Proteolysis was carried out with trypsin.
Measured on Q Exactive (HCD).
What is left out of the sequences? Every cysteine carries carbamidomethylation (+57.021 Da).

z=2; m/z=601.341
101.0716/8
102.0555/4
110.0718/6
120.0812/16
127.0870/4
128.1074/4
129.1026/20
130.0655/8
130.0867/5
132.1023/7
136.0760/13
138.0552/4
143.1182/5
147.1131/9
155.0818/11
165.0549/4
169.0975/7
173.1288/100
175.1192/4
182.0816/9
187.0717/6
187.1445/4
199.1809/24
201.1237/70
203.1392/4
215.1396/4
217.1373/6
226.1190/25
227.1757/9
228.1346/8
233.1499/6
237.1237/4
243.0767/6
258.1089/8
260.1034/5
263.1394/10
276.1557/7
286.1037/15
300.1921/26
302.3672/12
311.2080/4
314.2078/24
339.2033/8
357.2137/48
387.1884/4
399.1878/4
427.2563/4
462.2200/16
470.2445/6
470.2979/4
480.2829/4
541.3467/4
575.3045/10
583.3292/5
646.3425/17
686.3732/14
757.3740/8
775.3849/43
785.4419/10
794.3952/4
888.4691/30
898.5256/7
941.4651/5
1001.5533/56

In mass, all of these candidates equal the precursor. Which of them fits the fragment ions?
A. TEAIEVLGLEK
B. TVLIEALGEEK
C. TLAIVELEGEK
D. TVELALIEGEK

B
How many b and y ions does each candidate match? 2 for A, 10 for B, 5 for C and 6 for D.

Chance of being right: 0.99
Annotated peaks: y_1 147.1131; y_2 276.1557; y_4 462.2200; y_5 575.3045; y_6 646.3425; y_7 775.3849; y_8 888.4691; y_9 1001.5533; b_2 201.1237; b_3 314.2078; y_1-H2O 129.1026; y_1-NH3 130.0867; y_3-H2O 387.1884; y_7-H2O 757.3740; a_2 173.1288; internal-GE 187.0717; internal-LI-CO 199.1809; internal-LI 227.1757; internal-LIEA 427.2563; imm. E 102.0555